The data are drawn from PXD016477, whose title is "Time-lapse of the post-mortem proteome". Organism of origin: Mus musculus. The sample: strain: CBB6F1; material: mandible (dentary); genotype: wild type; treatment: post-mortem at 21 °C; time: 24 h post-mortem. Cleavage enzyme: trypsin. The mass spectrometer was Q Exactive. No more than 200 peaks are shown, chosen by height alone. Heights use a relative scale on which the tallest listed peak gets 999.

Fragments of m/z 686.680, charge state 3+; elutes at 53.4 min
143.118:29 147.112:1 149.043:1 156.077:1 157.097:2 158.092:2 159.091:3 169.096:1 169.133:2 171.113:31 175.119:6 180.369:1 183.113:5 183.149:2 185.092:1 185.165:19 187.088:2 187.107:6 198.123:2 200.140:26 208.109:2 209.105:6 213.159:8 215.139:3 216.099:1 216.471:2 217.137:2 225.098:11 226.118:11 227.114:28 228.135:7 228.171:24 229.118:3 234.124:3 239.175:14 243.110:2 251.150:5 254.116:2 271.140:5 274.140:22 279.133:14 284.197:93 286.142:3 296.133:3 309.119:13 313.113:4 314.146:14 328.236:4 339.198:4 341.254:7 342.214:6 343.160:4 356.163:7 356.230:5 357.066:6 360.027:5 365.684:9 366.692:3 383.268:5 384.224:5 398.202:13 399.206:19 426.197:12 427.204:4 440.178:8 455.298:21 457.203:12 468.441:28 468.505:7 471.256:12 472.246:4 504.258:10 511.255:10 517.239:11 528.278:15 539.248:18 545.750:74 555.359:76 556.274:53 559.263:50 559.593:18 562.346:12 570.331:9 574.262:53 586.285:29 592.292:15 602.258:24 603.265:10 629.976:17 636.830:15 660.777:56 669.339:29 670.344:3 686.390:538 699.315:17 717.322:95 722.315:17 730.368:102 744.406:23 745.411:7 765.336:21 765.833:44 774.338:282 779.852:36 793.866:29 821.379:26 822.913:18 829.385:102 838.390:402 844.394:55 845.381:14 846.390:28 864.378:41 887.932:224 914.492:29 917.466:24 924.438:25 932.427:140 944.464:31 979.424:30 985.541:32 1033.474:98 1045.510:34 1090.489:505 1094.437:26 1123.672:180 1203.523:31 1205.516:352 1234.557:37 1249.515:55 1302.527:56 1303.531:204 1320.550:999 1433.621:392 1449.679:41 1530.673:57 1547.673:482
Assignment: AVIVKNIDDGTSDRPYSHA (prob. 99%)
Modifications: none; Theoretical neutral mass: 2057.0178 Da; Bond coverage: 15 of 18; From protein: Large ribosomal subunit protein eL27 (Rpl27, P61358); Residues: 23-41; Precursor neutral mass: 2057.018 Da; Peptide ends: one end was not made by the enzyme; Stretches of unproven order: A1-V2, P15-Y16, H18-A19
Ions assigned: 143.118 a2, 171.113 b2, 185.165 int(VI-CO), 200.140 int(NI-CO), 209.105 y2-H2O, 213.159 int(VI), 225.098 int(SH), 227.114 y2, 228.135 int(NI), 228.171 int(VK), 229.118 int(ID), 284.197 b3, 296.133 y3-H2O, 314.146 y3, 341.254 int(IVK), 342.214 int(VKN), 343.160 int(NID), 356.230 int(KNI), 365.684 y6^2, 383.268 b4, 455.298 int(IVKN), 471.256 int(KNID), 504.258 int(RPYS), 517.239 y9^2, 545.750 y10^2, 574.262 y5, 629.976 y17^3, 660.777 y12^2, 717.322 y13^2, 730.368 y6, 765.336 y14-H2O^2, 765.833 y14-NH3^2, 774.338 y14^2, 829.385 y15-H2O^2, 838.390 y15^2, 845.381 y7, 887.932 y16^2, 932.427 y8, 944.464 y17^2, 1033.474 y9, 1090.489 y10, 1205.516 y11, 1302.527 y12-H2O, 1303.531 y12-NH3, 1320.550 y12, 1433.621 y13, 1547.673 y14